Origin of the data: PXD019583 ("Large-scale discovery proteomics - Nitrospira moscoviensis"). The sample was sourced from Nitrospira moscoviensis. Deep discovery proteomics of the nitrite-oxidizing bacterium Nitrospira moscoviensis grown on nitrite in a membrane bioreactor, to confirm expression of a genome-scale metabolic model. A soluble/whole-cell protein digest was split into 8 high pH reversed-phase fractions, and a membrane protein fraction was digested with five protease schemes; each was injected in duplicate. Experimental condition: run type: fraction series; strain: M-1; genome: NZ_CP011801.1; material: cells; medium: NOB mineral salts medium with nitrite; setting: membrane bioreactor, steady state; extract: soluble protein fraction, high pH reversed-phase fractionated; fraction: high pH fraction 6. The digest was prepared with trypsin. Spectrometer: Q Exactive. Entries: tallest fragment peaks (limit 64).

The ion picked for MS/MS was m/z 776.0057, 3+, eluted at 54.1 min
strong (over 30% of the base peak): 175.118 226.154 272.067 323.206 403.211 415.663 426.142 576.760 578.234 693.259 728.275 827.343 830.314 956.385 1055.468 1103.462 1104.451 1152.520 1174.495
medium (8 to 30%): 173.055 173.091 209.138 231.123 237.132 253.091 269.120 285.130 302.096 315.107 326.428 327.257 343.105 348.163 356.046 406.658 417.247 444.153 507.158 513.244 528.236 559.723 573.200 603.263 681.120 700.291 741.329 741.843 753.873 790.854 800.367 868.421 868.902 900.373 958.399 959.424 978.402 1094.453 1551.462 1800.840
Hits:
  C[Carbamidomethyl]Q[Ammonia-loss]ATFHVEFAPPKHDGAC[Carbamidomethyl]DR | likely, 75%
  anything else | unlikely, 25%
Observed mass: 2324.995 Da
Peak identities: 175.118: y1, 578.234: y5, 693.259: y6, 830.314: y7, 415.663: y7++, 958.399: y8, 1055.468: y9, 528.236: y9++, 1152.520: y10, 576.760: y10++, 272.067: b2, 343.105: b3, 444.153: b4, 728.275: b6, 827.343: b7, 956.385: b8, 1103.462: b9, 1174.495: b10, 406.658: y7-H2O++, 741.329: y13-H2O++, 790.854: y14-H2O++, 426.142: b4-H2O, 315.107: a3, 173.055: int DG, 173.091: int AT, 209.138: int HV-CO, 226.154: int PK, 237.132: int HV, 253.091: int HD, 323.206: int PPK, 513.244: int FHVE